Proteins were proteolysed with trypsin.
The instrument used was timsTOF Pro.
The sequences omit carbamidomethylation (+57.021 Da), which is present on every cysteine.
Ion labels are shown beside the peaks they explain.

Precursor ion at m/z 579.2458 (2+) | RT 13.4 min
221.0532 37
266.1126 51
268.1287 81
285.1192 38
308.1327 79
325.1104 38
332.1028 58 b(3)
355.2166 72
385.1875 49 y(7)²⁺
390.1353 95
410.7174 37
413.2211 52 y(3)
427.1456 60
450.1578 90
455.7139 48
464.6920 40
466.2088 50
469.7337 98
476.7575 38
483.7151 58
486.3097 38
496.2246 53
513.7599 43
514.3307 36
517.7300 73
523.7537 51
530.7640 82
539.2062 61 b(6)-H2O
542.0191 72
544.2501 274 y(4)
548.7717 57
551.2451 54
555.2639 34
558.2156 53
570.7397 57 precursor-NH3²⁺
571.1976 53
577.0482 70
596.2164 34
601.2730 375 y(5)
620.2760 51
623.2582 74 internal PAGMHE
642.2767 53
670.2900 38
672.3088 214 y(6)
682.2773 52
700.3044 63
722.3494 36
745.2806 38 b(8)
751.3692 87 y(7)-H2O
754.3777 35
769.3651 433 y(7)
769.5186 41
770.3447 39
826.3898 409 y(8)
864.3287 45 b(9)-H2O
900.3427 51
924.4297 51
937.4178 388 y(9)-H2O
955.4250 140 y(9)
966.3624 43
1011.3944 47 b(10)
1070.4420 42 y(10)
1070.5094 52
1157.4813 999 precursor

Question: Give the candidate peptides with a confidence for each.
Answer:
#1 SDEGPAGMHEK, high, 99%

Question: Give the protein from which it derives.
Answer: Glucose-6-phosphate isomerase (pgi, B8GY92), residues 403 to 413.

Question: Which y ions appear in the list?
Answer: y3, y4, y5, y6, y7, y8, y9 and y10.

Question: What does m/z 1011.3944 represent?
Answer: The ion at m/z 1011.3944 is b(10), corresponding to the first 10 residues (SDEGPAGMHE), charge 1+.